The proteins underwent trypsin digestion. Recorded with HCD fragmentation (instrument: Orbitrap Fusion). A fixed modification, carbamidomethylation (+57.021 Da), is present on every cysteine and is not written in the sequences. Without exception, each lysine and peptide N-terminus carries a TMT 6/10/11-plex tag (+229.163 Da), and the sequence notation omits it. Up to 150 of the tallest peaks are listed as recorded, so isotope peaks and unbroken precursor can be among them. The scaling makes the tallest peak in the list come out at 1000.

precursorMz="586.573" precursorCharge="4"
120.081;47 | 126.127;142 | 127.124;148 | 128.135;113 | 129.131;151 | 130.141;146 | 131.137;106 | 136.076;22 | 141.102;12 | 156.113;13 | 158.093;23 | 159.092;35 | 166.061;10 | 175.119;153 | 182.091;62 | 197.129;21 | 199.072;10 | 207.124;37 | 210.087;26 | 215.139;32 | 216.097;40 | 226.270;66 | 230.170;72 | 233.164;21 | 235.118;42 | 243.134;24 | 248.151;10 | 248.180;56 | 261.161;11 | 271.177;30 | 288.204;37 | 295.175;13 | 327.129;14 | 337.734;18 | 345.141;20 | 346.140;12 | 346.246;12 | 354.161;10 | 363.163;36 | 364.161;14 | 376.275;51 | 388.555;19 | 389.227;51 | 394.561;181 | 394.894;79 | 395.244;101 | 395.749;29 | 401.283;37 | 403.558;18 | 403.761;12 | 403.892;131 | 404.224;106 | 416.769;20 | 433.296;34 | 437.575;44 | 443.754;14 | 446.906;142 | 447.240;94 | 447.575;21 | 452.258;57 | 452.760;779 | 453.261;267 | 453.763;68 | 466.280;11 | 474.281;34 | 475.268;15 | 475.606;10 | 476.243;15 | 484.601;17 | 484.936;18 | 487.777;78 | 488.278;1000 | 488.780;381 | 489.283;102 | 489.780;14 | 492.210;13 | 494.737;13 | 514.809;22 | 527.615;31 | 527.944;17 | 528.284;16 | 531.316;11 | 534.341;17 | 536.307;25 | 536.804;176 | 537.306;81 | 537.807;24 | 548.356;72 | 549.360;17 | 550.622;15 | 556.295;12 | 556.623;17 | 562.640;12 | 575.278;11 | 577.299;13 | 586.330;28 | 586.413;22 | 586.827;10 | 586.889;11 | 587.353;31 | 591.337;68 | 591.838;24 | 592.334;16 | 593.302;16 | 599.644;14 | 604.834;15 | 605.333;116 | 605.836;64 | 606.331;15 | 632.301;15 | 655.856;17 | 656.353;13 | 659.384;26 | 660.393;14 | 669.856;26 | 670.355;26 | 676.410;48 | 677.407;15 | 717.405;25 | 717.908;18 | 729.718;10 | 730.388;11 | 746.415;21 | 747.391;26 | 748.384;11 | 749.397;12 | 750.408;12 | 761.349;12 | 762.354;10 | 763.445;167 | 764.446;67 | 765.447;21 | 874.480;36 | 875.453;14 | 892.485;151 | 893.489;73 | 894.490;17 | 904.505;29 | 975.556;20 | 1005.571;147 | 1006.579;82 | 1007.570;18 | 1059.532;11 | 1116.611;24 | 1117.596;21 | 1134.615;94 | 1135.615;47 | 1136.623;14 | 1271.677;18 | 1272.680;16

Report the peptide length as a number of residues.
It has 16 residues.

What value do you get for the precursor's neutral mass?
From (m/z − 1.00728) × 4 we get 2342.263 Da.

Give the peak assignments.
  175.119 y1
  288.204 y2
  401.283 y3
  548.356 y4
  676.410 y5
  763.445 y6
  892.485 y7
  1005.571 y8
  1134.615 y9
  1271.677 y10
  337.734 b2++
  395.244 b3++
  904.505 b4
  452.760 b4++
  975.556 b5
  488.278 b5++
  536.804 b6++
  605.333 b7++
  403.892 b7+++
  669.856 b8++
  446.906 b8+++
  484.601 b9+++
  527.615 b10+++
  556.623 b11+++
  158.093 y1-NH3
  271.177 y2-NH3
  659.384 y5-NH3
  746.415 y6-NH3
  874.480 y7-H2O
  875.453 y7-NH3
  1116.611 y9-H2O
  1117.596 y9-NH3
  443.754 b4-H2O++
  207.124 int PH-CO
  215.139 int EL-CO
  216.097 int SQ
  233.164 int FI-CO
  235.118 int PH
  243.134 int EL
  261.161 int FI
  327.129 int ESQ-H2O
  345.141 int ESQ
  363.163 int SQF
  364.161 int PHE
  492.210 int ESQF
  120.081 imm F
  230.170 whole tag
  126.127 tag reporter
  127.124 tag reporter
  128.135 tag reporter
  129.131 tag reporter
  130.141 tag reporter
  131.137 tag reporter
  395.749 b3++ 13C
  404.224 b7+++ 13C
  447.240 b8+++ 13C
  447.575 b8+++ 13C2
  453.261 b4++ 13C
  453.763 b4++ 13C2
  484.936 b9+++ 13C
  488.780 b5++ 13C
  489.283 b5++ 13C2
  527.944 b10+++ 13C
  528.284 b10+++ 13C2
  537.306 b6++ 13C
  537.807 b6++ 13C2
  549.360 y4 13C
  605.836 b7++ 13C
  660.393 y5-NH3 13C
  670.355 b8++ 13C
  764.446 y6 13C
  765.447 y6 13C2
  893.489 y7 13C
  894.490 y7 13C2
  1006.579 y8 13C
  1135.615 y9 13C
  1136.623 y9 13C2
  1272.680 y10 13C

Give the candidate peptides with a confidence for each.
SKDDAPHELESQFILR
How sure: 99%

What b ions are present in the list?
b2, b3, b4, b5, b6, b7, b8, b9, b10 and b11.

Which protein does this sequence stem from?
Transcription initiation factor TFIID subunit 7 (TAF7, Q15545), residues 4 to 19.

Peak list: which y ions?
y1, y2, y3, y4, y5, y6, y7, y8, y9 and y10.